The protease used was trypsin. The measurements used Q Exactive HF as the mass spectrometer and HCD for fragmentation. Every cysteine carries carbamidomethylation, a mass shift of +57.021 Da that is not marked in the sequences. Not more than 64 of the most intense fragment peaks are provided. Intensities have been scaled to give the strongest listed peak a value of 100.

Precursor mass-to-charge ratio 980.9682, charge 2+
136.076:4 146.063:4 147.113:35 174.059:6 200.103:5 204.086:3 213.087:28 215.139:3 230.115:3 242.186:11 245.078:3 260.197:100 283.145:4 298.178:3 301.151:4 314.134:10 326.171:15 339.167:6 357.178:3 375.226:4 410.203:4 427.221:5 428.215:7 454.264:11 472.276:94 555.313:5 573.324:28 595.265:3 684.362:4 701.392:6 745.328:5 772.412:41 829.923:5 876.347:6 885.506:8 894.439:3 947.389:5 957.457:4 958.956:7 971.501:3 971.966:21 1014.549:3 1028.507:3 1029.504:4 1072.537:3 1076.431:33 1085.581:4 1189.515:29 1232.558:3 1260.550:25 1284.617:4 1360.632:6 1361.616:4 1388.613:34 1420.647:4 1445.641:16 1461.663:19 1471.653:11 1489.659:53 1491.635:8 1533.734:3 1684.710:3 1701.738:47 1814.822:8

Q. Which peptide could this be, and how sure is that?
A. [+42.0106]-MEDSTNRAEIAQTPDLK
Certainty: confident
Other contenders: -

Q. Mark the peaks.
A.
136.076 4 ?
146.063 4 a_1
147.113 35 y_1
174.059 6 b_1
200.103 5 internal-AQ
204.086 3 ?
213.087 28 internal-PD
215.139 3 ?
230.115 3 internal-QT
242.186 11 y_2-18
245.078 3 internal-ED
260.197 100 y_2
283.145 4 ?
298.178 3 ?
301.151 4 internal-AQT
314.134 10 internal-TPD
326.171 15 internal-PDL
339.167 6 ?
357.178 3 ?
375.226 4 y_3
410.203 4 ?
427.221 5 internal-TPDL
428.215 7 ?
454.264 11 y_4-18
472.276 94 y_4
555.313 5 y_5-18
573.324 28 y_5
595.265 3 b_10^2+
684.362 4 y_6-17
701.392 6 ?
745.328 5 b_13^2+
772.412 41 y_7
829.923 5 y_15^2+
876.347 6 b_7
885.506 8 y_8
894.439 3 y_16^2+
947.389 5 b_8
957.457 4 ?
958.956 7 ?
971.501 3 ?
971.966 21 prec-18^2+
1014.549 3 y_9
1028.507 3 ?
1029.504 4 ?
1072.537 3 ?
1076.431 33 b_9
1085.581 4 y_10
1189.515 29 b_10
1232.558 3 a_11
1260.550 25 b_11
1284.617 4 ?
1360.632 6 ?
1361.616 4 ?
1388.613 34 b_12
1420.647 4 ?
1445.641 16 ?
1461.663 19 a_13
1471.653 11 b_13-18
1489.659 53 b_13
1491.635 8 ?
1533.734 3 ?
1684.710 3 b_15-17
1701.738 47 b_15
1814.822 8 b_16
Looks chimeric with: EINALNNYASSHIDEAAK [z=2] - 357.18 b_3 | 428.22 b_4 | 957.46 y_9 | 1028.51 y_10